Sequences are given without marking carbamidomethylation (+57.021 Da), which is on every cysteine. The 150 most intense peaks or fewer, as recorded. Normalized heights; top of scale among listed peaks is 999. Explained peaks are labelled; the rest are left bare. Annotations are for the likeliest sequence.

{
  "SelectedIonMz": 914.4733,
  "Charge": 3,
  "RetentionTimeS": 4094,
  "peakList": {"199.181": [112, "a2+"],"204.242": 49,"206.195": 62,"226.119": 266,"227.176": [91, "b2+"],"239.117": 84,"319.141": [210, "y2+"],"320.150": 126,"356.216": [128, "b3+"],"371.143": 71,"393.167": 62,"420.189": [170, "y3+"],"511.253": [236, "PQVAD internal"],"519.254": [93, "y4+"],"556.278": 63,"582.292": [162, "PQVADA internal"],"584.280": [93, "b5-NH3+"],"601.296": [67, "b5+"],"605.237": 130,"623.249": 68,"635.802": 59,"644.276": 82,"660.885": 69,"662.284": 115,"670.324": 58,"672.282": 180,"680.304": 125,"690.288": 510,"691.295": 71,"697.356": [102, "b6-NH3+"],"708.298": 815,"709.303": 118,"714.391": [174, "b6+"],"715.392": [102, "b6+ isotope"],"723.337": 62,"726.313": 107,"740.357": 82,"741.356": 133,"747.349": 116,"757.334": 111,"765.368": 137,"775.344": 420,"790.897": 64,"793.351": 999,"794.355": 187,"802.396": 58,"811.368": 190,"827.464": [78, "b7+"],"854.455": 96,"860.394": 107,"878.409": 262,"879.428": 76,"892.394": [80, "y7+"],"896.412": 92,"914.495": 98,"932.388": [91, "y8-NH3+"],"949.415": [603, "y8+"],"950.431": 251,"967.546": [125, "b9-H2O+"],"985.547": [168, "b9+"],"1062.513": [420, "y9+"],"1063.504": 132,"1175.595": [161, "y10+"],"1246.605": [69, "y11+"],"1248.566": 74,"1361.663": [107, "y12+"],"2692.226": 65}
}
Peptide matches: {"LLEMNLLSAPQVADAILGNQMVTHY": "99%"}
Mods: none
Formula: C121H197N31O37S2
Explained intensity: 34%
Bonds covered: 15 of 24
Neutral mass: 2740.398 Da
Peptide ends: one end was not made by the enzyme

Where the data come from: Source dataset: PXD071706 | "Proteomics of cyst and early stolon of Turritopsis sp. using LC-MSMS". The sample: organism: Turritopsis sp; material: cyst; treatment: mechanical injury. Digestion was done with trypsin. Fragmentation was carried out by HCD, with LTQ Orbitrap as the instrument.